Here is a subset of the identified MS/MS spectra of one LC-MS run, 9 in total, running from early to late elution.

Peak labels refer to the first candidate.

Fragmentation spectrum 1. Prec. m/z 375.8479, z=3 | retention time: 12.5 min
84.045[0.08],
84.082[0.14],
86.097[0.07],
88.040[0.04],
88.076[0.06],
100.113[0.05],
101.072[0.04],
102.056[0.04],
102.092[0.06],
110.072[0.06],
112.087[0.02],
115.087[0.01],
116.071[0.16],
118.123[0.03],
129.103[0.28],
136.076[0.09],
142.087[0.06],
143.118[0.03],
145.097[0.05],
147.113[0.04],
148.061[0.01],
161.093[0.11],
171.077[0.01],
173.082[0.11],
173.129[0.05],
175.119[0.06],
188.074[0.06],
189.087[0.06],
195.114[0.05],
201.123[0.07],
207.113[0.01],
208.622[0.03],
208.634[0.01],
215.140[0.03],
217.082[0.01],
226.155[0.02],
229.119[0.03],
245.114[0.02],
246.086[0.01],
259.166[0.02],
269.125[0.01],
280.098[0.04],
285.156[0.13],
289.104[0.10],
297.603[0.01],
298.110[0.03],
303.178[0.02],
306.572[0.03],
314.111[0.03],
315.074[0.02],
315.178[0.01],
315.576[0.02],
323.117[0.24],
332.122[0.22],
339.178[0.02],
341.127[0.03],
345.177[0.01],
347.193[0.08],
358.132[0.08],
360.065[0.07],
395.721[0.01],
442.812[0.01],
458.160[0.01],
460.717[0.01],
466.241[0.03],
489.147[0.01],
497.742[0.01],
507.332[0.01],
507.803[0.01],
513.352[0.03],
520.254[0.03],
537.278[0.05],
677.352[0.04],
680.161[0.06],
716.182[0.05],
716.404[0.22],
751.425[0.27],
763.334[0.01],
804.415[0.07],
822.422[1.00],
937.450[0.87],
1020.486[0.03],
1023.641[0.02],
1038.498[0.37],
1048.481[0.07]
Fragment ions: 84.045 -> immonium E-H2O; 88.040 -> immonium D; 101.072 -> immonium Q; 102.056 -> immonium E; 112.087 -> immonium R-NH3; 136.076 -> immonium Y; 161.093 -> a2; 171.077 -> b2-H2O; 175.119 -> y1; 189.087 -> b2; 217.082 -> TD internal; 303.178 -> y2; 347.193 -> y5^2; 460.717 -> y7-NH3^2; 466.241 -> y3; 520.254 -> y4-NH3; 537.278 -> y4; 804.415 -> y6-H2O; 822.422 -> y6; 937.450 -> y7; 1020.486 -> y8-H2O; 1038.498 -> y8
Candidate sequences:
- STDERAYQR [0.99]
Molecular formula: C45H72N16O18
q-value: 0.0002
Source protein: Protein transport protein Sec24D (SEC24D, O94855)
Protein's organism: Homo sapiens

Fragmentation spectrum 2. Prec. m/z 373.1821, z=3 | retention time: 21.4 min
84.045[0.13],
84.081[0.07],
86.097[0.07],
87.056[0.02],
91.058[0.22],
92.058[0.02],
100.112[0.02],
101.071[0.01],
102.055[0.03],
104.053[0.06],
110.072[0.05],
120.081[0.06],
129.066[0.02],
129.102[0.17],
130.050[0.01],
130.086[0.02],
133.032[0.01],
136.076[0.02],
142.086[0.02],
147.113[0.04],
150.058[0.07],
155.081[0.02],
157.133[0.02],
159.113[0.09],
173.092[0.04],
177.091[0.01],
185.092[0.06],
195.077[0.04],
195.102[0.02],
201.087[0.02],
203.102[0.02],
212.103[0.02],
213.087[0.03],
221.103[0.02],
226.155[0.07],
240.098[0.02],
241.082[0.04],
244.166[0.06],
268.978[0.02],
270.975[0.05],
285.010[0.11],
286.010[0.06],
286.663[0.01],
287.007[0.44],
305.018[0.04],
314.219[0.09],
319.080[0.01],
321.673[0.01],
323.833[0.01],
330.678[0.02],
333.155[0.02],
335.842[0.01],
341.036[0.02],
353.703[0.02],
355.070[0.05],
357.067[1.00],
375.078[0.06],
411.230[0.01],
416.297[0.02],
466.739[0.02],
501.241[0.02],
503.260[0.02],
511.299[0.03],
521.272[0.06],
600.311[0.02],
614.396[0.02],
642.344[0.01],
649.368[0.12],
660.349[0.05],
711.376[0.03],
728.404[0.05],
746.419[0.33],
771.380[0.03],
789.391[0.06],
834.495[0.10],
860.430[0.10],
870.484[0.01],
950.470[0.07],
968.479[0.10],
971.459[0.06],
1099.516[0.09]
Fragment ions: 84.045 -> immonium E-H2O; 84.081 -> immonium K-NH3; 101.071 -> a1; 102.055 -> immonium E; 104.053 -> immonium M; 150.058 -> y1; 240.098 -> b2-H2O; 241.082 -> b2-NH3; 321.673 -> y5-H2O^2; 330.678 -> y5^2; 642.344 -> y5-H2O; 660.349 -> y5; 771.380 -> y6-H2O; 789.391 -> y6; 860.430 -> y7; 950.470 -> b8-H2O; 968.479 -> b8; 971.459 -> y8-H2O
Candidate sequences:
- QEAEERPKM [0.90]
Molecular formula: C45H76N14O17S
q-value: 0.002
Source protein: Heat shock protein 105 kDa (HSPH1, Q92598)
Protein's organism: Homo sapiens

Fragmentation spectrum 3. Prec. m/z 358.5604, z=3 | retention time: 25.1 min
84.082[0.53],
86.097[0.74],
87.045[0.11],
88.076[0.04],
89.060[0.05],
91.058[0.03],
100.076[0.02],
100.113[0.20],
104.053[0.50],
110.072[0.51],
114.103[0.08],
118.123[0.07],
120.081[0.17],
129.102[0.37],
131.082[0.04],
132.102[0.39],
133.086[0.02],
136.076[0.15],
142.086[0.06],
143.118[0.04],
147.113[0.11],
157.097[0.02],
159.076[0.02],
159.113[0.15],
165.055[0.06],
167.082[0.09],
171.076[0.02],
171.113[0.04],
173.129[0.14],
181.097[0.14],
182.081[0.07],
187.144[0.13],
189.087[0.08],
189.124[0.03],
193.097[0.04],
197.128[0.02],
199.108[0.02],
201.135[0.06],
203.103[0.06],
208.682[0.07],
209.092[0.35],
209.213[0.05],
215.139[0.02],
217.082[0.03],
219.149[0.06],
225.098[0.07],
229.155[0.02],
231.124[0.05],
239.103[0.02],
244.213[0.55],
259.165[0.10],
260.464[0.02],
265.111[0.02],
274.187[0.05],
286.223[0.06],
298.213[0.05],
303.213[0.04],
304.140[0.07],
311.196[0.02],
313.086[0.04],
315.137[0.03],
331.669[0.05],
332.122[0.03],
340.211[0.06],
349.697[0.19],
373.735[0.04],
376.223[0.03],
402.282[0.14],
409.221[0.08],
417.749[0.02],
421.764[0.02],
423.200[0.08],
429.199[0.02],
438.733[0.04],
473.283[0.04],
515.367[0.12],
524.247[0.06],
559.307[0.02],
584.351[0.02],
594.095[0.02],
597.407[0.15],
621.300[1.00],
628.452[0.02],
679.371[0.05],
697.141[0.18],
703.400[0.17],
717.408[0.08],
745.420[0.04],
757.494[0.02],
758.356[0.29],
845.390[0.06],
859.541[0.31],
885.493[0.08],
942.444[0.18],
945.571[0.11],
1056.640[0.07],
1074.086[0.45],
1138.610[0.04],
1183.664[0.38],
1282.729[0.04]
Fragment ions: 84.082 -> immonium K-NH3; 86.097 -> immonium L/I; 129.102 -> y1-H2O; 147.113 -> y1; 303.213 -> y2; 402.282 -> y3; 429.199 -> b4-NH3; 515.367 -> y4; 559.307 -> b5; 628.452 -> y5; 757.494 -> y6; 945.571 -> y8
Candidate sequences:
- KTSELLVRK [0.90]
Molecular formula: C47H88N14O14
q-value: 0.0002
Source protein: Protein DPCD (DPCD, Q9BVM2)
Protein's organism: Homo sapiens

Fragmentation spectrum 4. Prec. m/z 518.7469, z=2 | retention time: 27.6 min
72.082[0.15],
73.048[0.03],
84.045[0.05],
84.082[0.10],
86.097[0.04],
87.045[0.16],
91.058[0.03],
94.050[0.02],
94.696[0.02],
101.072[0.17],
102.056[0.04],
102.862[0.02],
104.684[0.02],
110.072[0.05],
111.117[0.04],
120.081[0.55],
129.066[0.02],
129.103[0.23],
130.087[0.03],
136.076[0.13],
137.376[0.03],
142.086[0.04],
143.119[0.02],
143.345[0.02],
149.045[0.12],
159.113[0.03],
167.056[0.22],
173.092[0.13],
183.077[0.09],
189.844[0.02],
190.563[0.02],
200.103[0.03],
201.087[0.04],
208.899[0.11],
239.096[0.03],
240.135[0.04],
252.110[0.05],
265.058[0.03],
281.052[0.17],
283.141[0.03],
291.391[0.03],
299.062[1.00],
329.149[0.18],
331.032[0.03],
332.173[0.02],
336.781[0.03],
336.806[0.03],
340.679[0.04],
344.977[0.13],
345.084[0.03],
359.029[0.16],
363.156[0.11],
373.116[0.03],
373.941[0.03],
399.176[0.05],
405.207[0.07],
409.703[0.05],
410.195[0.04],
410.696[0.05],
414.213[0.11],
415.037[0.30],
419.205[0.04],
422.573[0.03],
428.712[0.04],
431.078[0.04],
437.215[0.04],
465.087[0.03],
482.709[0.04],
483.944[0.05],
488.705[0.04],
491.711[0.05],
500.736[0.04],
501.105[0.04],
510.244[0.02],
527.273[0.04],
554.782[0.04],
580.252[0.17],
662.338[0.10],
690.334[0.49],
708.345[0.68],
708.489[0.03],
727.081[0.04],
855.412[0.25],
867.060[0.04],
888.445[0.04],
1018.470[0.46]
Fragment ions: 84.045 -> immonium E-H2O; 84.082 -> immonium K-NH3; 101.072 -> immonium Q; 102.056 -> a1; 110.072 -> immonium H; 120.081 -> immonium F; 136.076 -> immonium Y; 173.092 -> a2; 183.077 -> b2-H2O; 201.087 -> b2; 252.110 -> GGH internal; 329.149 -> b3; 399.176 -> GGHF internal; 410.195 -> y7-NH3^2; 419.205 -> b8-H2O^2; 580.252 -> y5; 690.334 -> b7-H2O; 708.345 -> b7; 855.412 -> b8
Candidate sequences:
- EAQKGGHFY [0.98]
Molecular formula: C47H65N13O14
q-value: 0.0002
Source protein: DNA mismatch repair protein Msh6 (MSH6, P52701)
Protein's organism: Homo sapiens

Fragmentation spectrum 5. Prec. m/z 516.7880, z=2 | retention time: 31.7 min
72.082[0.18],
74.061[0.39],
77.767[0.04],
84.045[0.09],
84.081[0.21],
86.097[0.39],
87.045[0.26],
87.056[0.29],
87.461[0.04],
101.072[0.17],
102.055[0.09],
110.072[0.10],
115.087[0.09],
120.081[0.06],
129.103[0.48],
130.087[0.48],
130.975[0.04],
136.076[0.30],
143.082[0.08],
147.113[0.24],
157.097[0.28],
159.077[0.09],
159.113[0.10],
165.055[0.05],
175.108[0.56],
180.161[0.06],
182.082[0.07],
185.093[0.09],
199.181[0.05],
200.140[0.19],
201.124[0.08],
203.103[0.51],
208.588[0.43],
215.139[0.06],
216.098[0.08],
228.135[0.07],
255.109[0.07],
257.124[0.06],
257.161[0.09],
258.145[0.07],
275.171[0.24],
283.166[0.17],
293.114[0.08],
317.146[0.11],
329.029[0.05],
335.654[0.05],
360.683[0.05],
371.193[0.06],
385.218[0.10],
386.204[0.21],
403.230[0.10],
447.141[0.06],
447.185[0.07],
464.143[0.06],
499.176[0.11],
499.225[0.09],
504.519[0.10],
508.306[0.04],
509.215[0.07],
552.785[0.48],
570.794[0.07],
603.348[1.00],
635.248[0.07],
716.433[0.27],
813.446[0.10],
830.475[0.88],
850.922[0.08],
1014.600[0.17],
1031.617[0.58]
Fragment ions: 74.061 -> a1; 84.045 -> immonium Q-NH3; 84.081 -> immonium K-NH3; 86.097 -> immonium L/I; 87.056 -> immonium N; 101.072 -> immonium Q; 129.103 -> y1-H2O; 130.087 -> y1-NH3; 147.113 -> y1; 175.108 -> a2; 185.093 -> b2-H2O; 200.140 -> NL-CO internal; 201.124 -> LS internal; 203.103 -> b2; 216.098 -> TN internal; 228.135 -> NL internal; 257.124 -> QQ internal; 257.161 -> y2-H2O; 258.145 -> y2-NH3; 275.171 -> y2; 317.146 -> b3; 385.218 -> y3-H2O; 386.204 -> y3-NH3; 403.230 -> y3; 603.348 -> y5; 716.433 -> y6; 813.446 -> y7-NH3; 830.475 -> y7
Candidate sequences:
- TTNLSIQQK [0.99]
Molecular formula: C43H77N13O16
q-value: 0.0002
Source protein: Sentrin-specific protease 6 (SENP6, Q9GZR1)
Protein's organism: Homo sapiens

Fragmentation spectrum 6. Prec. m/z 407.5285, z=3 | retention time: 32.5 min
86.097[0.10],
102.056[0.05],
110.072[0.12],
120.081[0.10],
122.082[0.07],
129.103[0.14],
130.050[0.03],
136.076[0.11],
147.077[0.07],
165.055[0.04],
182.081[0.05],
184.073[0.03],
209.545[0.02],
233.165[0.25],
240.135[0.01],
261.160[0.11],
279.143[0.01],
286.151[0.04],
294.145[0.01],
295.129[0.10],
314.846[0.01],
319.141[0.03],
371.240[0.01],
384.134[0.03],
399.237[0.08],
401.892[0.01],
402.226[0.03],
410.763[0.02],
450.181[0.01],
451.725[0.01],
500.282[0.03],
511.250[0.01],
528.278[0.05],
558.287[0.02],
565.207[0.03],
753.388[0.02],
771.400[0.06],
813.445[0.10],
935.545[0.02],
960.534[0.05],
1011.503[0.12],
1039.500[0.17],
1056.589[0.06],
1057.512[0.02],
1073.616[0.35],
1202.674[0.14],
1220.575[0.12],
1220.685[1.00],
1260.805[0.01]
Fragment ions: 86.097 -> immonium L/I; 102.056 -> immonium E; 110.072 -> immonium H; 136.076 -> immonium Y; 182.081 -> y1; 286.151 -> b2; 319.141 -> y2; 371.240 -> a3; 384.134 -> DMH internal; 399.237 -> b3; 450.181 -> y3; 451.725 -> b7^2; 500.282 -> a4; 511.250 -> b4-NH3; 528.278 -> b4; 565.207 -> y4; 753.388 -> b6-H2O; 771.400 -> b6; 1011.503 -> a8; 1039.500 -> b8; 1220.575 -> prec
Candidate sequences:
- RELEKDMHY [0.99]
Molecular formula: C52H81N15O17S
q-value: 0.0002

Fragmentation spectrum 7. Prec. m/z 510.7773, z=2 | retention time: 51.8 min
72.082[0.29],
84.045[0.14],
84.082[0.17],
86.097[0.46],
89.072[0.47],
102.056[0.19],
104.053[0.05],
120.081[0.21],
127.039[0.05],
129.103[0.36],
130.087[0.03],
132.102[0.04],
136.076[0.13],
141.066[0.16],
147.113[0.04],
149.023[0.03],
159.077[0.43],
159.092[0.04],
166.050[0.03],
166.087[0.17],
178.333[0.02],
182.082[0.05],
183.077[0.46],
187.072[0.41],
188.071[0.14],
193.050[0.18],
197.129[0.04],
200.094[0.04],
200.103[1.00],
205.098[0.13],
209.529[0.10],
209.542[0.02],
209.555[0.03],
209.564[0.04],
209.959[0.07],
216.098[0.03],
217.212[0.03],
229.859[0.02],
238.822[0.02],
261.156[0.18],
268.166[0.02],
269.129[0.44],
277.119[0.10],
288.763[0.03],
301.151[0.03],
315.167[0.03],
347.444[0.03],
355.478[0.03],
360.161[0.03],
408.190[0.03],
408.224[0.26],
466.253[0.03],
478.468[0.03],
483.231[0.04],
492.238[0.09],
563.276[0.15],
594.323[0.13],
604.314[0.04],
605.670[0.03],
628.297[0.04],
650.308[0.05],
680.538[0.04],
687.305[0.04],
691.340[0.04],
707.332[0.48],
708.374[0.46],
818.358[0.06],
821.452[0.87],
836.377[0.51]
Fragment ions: 72.082 -> immonium V; 84.045 -> immonium Q-NH3; 84.082 -> immonium K-NH3; 86.097 -> immonium L/I; 120.081 -> immonium F; 129.103 -> y1-H2O; 130.087 -> y1-NH3; 147.113 -> y1; 183.077 -> b2-NH3; 200.103 -> b2; 261.156 -> y2; 301.151 -> NSV internal; 315.167 -> INS internal; 408.224 -> y3; 466.253 -> y8-H2O^2; 594.323 -> y5; 691.340 -> y6-NH3; 708.374 -> y6; 821.452 -> y7
Candidate sequences:
- AQINSVFNK [0.99]
Molecular formula: C45H73N13O14
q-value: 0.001
Source protein: U3 small nucleolar RNA-associated protein 25 homolog (UTP25, Q68CQ4)
Protein's organism: Homo sapiens
Probably co-isolated: GEEGSARMW (2+), giving 187.072 -> b2; 205.098 -> y1; 492.238 -> y3; 563.276 -> y4; 650.308 -> y5; 687.305 -> b7; 707.332 -> y6; 836.377 -> y7

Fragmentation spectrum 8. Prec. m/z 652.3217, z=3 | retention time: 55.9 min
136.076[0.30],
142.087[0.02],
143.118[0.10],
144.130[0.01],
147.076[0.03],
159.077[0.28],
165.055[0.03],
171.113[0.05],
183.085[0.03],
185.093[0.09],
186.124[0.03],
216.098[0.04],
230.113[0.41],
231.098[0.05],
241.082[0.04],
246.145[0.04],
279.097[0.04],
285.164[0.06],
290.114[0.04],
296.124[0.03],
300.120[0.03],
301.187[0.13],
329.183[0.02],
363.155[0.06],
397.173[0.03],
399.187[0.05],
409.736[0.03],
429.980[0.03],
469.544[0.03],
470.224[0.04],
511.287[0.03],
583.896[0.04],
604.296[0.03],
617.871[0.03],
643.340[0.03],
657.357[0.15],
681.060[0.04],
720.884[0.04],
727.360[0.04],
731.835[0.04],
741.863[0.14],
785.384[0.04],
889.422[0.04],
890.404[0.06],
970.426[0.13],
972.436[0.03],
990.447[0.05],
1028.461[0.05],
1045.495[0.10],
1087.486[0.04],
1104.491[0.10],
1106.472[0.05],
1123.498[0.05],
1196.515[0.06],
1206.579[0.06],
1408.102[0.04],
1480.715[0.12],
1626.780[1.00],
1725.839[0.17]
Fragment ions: 136.076 -> immonium Y; 143.118 -> AV-CO internal; 147.076 -> y1; 159.077 -> b2; 171.113 -> AV internal; 186.124 -> GK internal; 230.113 -> b3; 246.145 -> y2; 279.097 -> YD internal; 301.187 -> a4; 329.183 -> b4; 511.287 -> PEGKV internal; 657.357 -> y6; 741.863 -> y12^2; 785.384 -> y13^2; 1206.579 -> y10; 1626.780 -> y14; 1725.839 -> y15
Candidate sequences:
- TGAVGSYIYDRDPEGKVQ [0.99]
Molecular formula: C85H131N23O30
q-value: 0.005
Source protein: Cysteine-rich protein 2 (CRIP2, P52943)
Protein's organism: Homo sapiens

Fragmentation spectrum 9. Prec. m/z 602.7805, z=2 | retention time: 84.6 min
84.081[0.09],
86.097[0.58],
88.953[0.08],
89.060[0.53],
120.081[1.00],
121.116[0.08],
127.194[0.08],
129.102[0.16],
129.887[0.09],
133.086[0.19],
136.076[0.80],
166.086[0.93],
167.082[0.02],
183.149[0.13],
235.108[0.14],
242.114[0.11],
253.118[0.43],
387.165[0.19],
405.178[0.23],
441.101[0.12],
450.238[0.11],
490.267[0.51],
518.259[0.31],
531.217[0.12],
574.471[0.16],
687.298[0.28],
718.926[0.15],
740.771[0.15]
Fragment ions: 86.097 -> immonium L/I; 120.081 -> immonium F; 136.076 -> immonium Y; 166.086 -> y1; 235.108 -> y2-H2O; 242.114 -> b3; 253.118 -> y2; 387.165 -> b4-H2O; 405.178 -> b4; 490.267 -> a5; 518.259 -> b5; 687.298 -> y6
Candidate sequences:
- PGSYLPSSYSF [0.99]
Molecular formula: C57H77N11O18
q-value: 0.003
Source protein: Zinc finger protein 609 (ZNF609, O15014)
Protein's organism: Homo sapiens

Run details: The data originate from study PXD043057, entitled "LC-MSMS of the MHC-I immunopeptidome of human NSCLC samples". Sample species: Homo sapiens. Experimental condition: material: lung tumor tissue; clinical group: non-small cell lung carcinoma; extract: MHC class I immunoprecipitation (W6/32), eluted peptides. Protease: none. Acquisition was done on orbitrap.